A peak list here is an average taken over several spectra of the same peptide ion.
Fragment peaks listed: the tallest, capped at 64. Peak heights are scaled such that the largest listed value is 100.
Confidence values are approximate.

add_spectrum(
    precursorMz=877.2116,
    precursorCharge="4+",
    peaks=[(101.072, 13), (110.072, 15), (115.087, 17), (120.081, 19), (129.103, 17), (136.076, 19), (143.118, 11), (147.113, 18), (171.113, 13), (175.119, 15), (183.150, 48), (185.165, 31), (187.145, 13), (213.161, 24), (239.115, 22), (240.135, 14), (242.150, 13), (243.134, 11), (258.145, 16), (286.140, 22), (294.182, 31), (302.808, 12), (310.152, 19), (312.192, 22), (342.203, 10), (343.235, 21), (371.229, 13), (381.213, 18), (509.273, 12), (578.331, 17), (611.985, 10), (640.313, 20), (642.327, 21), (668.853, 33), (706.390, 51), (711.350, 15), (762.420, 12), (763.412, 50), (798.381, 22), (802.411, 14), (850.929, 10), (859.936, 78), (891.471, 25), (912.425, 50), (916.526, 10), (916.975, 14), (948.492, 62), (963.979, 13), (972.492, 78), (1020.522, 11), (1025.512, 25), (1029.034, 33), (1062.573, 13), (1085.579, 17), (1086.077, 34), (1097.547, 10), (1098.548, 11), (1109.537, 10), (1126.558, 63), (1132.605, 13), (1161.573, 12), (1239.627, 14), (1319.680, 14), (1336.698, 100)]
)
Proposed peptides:
* LVEVHQPLSEKIDDDPQLLPITLNSAMQSFK: high, 99%
PTMs: none
Chemical formula: C156H253N39O50S
Intensity explained: 66%
Bonds covered: 20 of 30
Protein match: Probable L,D-transpeptidase YcfS (ycfS, P75954)
Location: 256-286
Protein's organism: Escherichia coli
Interpreted peaks: 1336.698 [y12], 972.492 [b17^2+], 859.936 [b15^2+], 1126.558 [y10], 706.390 [b6], 912.425 [y8], 1086.077 [b19^2+ isotope], 668.853 [y12^2+], 1029.034 [b18^2+], 185.165 [a2], 294.182 [y2], 1025.512 [y9], 213.161 [b2], 312.192 [PIT internal], 798.381 [y7], 640.313 [y5], 120.081 [imm(F)], 381.213 [y3], 147.113 [y1], 578.331 [b5], 129.103 [y1-18], 1085.579 [b19^2+], 258.145 [EK internal], 711.350 [y6], 110.072 [imm(H)], 1319.680 [y12-17], 240.135 [EK-18 internal], 101.072 [imm(Q)], 371.229 [EKI internal], 1132.605 [b10], 242.150 [QL internal], 963.979 [b17-17^2+], 509.273 [y4], 1020.522 [b18-17^2+], 850.929 [b15-18^2+], 1109.537 [y10-17], 342.203 [b3], 916.526 [b8]

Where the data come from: In terms of species, the sample is from Escherichia coli. Fragmentation by HCD.